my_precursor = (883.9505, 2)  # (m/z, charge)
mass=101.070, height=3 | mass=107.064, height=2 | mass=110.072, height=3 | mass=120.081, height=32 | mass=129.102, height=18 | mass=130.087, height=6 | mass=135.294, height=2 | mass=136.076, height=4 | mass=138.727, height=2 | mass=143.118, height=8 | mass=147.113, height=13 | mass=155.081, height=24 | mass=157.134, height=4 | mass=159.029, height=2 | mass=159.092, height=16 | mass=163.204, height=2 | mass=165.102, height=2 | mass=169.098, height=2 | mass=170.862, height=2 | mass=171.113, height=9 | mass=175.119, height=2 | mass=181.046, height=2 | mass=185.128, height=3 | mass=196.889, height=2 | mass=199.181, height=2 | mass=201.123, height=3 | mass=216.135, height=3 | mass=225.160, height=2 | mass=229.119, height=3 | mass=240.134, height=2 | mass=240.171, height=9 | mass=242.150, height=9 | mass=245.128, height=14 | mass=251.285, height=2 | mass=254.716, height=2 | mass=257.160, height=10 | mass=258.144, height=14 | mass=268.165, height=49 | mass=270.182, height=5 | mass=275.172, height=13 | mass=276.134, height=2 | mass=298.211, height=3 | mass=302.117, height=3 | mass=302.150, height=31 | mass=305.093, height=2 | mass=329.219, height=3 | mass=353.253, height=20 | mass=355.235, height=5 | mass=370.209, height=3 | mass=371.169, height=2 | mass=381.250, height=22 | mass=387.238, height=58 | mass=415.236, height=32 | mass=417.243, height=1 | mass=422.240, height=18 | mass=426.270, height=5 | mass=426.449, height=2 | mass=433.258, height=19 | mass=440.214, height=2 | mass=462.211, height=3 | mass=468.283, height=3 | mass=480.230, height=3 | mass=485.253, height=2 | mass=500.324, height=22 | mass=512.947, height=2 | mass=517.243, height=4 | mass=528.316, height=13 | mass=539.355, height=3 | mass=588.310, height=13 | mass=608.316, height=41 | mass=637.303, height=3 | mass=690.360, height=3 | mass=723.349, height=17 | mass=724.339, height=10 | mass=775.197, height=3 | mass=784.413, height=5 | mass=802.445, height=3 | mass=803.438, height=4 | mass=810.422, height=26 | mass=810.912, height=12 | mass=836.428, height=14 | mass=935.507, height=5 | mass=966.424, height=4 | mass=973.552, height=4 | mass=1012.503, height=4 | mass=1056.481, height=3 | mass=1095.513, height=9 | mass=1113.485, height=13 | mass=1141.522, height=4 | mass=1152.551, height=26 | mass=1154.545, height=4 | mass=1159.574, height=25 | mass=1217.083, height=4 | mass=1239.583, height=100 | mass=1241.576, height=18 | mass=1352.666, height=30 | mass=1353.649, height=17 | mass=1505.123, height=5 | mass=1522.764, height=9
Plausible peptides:
- FPGLISGC[Carbamidomethyl]VIDWFQK: very high, 99%
Modified residues: carbamidomethylation on C8; Formula: C84H123N19O21S; Monoisotopic mass: 1765.8862 Da; Backbone bonds with an ion: 14 of 14; Protein: Male fertility factor kl3 (kl-3, A8Y5B7); Taxon: Drosophila melanogaster; Precursor neutral mass: 1765.886 Da
Ion assignments: 147.113 is y1 | 275.172 is y2 | 422.240 is y3 | 608.316 is y4 | 723.349 is y5 | 836.428 is y6 | 935.507 is y7 | 1095.513 is y8 | 1152.551 is y9 | 1239.583 is y10 | 1352.666 is y11 | 1522.764 is y13 | 810.422 is y14 2+ | 245.128 is b2 | 302.150 is b3 | 415.236 is b4 | 528.316 is b5 | 1159.574 is b11 | 129.102 is y1-H2O | 130.087 is y1-NH3 | 257.160 is y2-H2O | 258.144 is y2-NH3 | 387.238 is a4 | 500.324 is a5 | 143.118 is int. GL-CO | 155.081 is int. PG | 171.113 is int. GL | 201.123 is int. IS | 229.119 is int. ID | 268.165 is int. PGL | 276.134 is int. FQ | 305.093 is int. SGC[Carbamidomethyl] | 381.250 is int. PGLI | 462.211 is int. WFQ | 468.283 is int. PGLIS | 101.070 is imm. Q | 120.081 is imm. F | 159.092 is imm. W

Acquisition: The sample is from Drosophila melanogaster. Digestion enzyme: trypsin. The experiment used Q Exactive as its mass spectrometer.